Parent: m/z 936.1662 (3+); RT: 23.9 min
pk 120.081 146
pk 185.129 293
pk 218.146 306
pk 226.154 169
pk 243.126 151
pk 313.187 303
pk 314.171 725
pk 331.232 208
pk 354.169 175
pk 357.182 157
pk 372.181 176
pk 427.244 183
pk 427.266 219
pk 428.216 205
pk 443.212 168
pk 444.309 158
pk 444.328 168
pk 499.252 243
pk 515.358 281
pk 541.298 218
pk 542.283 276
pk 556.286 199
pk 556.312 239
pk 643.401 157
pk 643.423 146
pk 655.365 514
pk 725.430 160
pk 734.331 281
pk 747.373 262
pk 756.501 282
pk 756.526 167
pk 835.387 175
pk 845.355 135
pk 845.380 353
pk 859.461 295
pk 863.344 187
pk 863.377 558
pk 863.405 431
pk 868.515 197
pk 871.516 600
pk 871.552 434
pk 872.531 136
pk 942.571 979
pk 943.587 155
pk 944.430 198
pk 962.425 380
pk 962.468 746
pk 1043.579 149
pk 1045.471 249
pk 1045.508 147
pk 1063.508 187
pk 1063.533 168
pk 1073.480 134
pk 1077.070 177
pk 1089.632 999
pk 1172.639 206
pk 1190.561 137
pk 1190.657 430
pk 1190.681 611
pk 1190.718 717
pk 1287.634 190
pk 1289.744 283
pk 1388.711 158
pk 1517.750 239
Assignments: {"1089.63": "y10", "942.57": "y9", "314.17": "b3", "1190.68": "y11", "871.52": "y8", "655.37": "b6", "218.15": "y2", "313.19": "internal LQA", "185.13": "b2", "1289.74": "y12", "756.50": "y7", "515.36": "y5", "1517.75": "b13", "427.27": "y8-H2O²⁺", "331.23": "y3", "1172.64": "b10", "428.22": "internal ADLQ", "1287.63": "b11", "226.15": "internal PK", "443.21": "internal AEIE", "1388.71": "b12", "444.31": "y4", "1043.58": "b9", "120.08": "F immonium", "643.42": "y6"}
Plausible peptides:
1. LAEIEVPKYEDTEVTFADLQALIAK [almost certain]
Chemical formula: C128H204N28O42; Precursor mass error: +2.8 ppm; Backbone bonds with an ion: 18 of 24

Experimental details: Cleaved with trypsin. Mass spectrometer: Q Exactive HF.